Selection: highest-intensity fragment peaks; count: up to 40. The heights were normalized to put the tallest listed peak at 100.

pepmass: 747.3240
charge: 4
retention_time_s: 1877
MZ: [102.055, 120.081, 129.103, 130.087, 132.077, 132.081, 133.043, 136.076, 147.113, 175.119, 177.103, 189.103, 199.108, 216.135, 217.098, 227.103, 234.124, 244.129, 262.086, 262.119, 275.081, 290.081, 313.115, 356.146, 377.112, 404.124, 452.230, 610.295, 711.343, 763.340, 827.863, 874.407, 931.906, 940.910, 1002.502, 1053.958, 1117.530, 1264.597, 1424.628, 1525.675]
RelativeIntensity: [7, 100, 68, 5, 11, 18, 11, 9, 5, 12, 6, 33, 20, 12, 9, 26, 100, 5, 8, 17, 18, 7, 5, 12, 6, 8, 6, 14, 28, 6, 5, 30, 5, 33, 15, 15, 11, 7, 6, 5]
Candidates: {"[Carbamidomethyl]-GFNC[Carbamidomethyl]ESKPEPEETC[Carbamidomethyl]FDKYTGNTYR": "favoured"}
Observed mass: 2985.267 Da
Peak assignments: 175.119 = y1+; 610.295 = y5+; 711.343 = y6+; 874.407 = y7+; 1002.502 = y8+; 1117.530 = y9+; 1264.597 = y10+; 1424.628 = y11+; 1525.675 = y12+; 763.340 = y12++; 827.863 = y13++; 940.910 = y15++; 1053.958 = y17++; 262.119 = b2+; 931.906 = y15-H2O++; 234.124 = a2+; 199.108 = int PE-CO; 216.135 = int SK; 227.103 = int PE; 244.129 = int DK; 262.086 = int TC[Carbamidomethyl]; 275.081 = int NC[Carbamidomethyl]; 290.081 = int C[Carbamidomethyl]E; 356.146 = int EPE; 377.112 = int C[Carbamidomethyl]ES; 404.124 = int NC[Carbamidomethyl]E; 102.055 = immonium E; 120.081 = immonium F; 133.043 = immonium C(cam); 136.076 = immonium Y

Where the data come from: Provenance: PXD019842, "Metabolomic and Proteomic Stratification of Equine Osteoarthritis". The biological source of the sample is Equus caballus. Conditions of this sample: material: synovial fluid; extract: native (no depletion). The digestion used trypsin. Analysis was carried out on Q Exactive.